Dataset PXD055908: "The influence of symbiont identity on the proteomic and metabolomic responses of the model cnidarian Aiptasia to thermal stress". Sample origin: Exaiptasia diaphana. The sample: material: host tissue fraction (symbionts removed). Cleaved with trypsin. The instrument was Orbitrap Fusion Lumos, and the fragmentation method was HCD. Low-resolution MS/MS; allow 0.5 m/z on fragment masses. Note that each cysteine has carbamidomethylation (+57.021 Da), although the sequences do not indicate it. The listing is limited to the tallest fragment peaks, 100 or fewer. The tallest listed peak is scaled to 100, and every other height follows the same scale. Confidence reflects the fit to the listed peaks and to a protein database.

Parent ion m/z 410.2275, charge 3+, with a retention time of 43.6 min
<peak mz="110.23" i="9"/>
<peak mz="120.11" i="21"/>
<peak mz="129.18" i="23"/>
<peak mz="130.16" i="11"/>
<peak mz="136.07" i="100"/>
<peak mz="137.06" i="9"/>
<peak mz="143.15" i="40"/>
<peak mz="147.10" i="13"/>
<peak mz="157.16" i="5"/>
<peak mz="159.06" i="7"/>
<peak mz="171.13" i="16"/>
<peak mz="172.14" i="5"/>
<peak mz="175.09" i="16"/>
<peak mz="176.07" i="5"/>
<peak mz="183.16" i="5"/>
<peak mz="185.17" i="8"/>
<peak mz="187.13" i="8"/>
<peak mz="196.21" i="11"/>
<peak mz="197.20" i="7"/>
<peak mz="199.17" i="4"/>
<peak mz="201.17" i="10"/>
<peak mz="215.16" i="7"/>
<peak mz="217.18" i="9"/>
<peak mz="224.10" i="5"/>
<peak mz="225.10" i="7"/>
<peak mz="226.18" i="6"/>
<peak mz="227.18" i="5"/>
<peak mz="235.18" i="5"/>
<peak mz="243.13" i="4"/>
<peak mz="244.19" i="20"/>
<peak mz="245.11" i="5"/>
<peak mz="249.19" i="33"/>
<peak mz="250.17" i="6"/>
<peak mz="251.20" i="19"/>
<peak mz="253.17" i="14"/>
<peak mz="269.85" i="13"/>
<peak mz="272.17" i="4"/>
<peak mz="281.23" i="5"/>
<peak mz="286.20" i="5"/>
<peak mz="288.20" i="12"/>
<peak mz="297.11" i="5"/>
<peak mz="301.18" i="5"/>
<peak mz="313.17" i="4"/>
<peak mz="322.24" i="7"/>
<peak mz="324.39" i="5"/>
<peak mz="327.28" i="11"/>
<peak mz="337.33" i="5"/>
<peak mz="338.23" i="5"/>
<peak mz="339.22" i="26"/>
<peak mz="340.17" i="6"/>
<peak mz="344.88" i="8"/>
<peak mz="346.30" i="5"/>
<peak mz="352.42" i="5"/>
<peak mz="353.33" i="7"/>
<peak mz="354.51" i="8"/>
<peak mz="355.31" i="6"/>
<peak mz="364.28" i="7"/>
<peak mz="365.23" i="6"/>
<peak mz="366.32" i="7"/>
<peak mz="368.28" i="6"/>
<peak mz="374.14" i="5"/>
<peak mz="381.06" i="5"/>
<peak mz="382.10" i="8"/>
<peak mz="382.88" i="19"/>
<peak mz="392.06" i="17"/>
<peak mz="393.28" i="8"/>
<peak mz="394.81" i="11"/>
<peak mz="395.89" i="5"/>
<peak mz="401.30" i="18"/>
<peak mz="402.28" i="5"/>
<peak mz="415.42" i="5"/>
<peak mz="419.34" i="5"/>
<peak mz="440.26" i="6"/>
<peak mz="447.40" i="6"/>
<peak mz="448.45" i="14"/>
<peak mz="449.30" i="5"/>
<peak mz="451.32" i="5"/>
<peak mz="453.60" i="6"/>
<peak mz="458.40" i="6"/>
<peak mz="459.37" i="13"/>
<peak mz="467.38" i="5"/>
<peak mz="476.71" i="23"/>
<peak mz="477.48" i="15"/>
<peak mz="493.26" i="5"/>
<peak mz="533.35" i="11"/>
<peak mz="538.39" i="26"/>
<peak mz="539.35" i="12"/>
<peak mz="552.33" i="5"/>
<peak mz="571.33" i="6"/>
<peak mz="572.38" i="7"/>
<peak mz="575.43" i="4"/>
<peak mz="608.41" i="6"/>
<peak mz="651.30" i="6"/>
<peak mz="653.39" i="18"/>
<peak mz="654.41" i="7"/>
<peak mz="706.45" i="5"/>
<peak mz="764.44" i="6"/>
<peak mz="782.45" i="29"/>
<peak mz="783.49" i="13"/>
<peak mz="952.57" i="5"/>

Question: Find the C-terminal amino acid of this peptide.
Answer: Arginine (R)

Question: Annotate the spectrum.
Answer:
| m/z | ion |
|---|---|
| 136.07 | Imm-Y |
| 249.19 | a2 |
| 782.45 | y6 |
| 538.39 | y4 |
| 476.71 | y8^2+ |
| 382.88 | y6-H2O^2+ |
| 653.39 | y5 |
| 401.30 | y3 |
| 392.06 | y6^2+ |
| 175.09 | y1 |
| 448.45 | y7^2+ |
| 269.85 | y4^2+ |
| 783.49 | y6 13C |
| 288.20 | y2 |
| 539.35 | y4 13C |
| 533.35 | y9^2+ |
| 327.28 | y5^2+ |
| 201.17 | y3^2+ |
| 110.23 | Imm-H |
| 654.41 | y5 13C |
| 952.57 | y8 |
| 402.28 | y3 13C |
| 157.16 | y1-H2O |

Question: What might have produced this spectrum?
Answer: YLGLEDHILR
Assignment confidence: 99%

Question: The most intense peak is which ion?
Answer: It is Imm-Y at m/z 136.07: the immonium ion of tyrosine.

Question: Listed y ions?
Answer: y1, y2, y3, y4, y5, y6, y7, y8 and y9.

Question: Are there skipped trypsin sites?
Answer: None present.